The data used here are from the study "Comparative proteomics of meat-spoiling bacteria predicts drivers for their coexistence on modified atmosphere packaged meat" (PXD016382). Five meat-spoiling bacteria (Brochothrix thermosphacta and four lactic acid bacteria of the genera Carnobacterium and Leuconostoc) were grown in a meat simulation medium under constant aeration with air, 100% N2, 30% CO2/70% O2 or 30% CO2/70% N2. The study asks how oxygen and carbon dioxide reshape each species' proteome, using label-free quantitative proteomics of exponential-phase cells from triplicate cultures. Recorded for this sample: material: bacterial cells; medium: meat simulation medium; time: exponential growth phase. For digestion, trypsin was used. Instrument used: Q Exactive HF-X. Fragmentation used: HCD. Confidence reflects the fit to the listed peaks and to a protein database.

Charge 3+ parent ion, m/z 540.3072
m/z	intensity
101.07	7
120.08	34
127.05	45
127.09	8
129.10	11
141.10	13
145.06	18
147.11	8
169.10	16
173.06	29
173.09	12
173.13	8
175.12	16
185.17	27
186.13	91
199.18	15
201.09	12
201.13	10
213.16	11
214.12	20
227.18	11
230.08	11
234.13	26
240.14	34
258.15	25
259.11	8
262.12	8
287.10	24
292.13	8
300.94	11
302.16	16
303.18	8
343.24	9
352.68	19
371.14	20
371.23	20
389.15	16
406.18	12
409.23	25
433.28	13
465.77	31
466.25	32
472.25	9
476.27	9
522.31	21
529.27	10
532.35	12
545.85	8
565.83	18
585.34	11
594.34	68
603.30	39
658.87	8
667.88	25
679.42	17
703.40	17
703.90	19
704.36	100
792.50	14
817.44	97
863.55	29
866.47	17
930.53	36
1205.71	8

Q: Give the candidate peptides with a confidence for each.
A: NVAEDGGIALFVGTKK
Posterior probability: 0.99

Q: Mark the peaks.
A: imm. F at 120.08; y1-H2O at 129.10; y1 at 147.11; a2 at 186.13; b2 at 214.12; int(DGG) at 230.08; int(VGT-H2O) at 240.14; int(VGT) at 258.15; y4 at 433.28; y5 at 532.35; y11²⁺ at 545.85; y13-H2O²⁺ at 658.87; y13²⁺ at 667.88; y6 at 679.42; y14²⁺ at 703.40; y14²⁺ M+1 at 703.90; y7 at 792.50; y8 at 863.55; y12 at 1205.71
Likely co-fragmented peptide: GDNFGSLIITHYQR [z=3] - b2 at 173.06; y1 at 175.12; b3 at 287.10; y2 at 303.18; y3 at 466.25; y5 at 704.36; y6 at 817.44; y7 at 930.53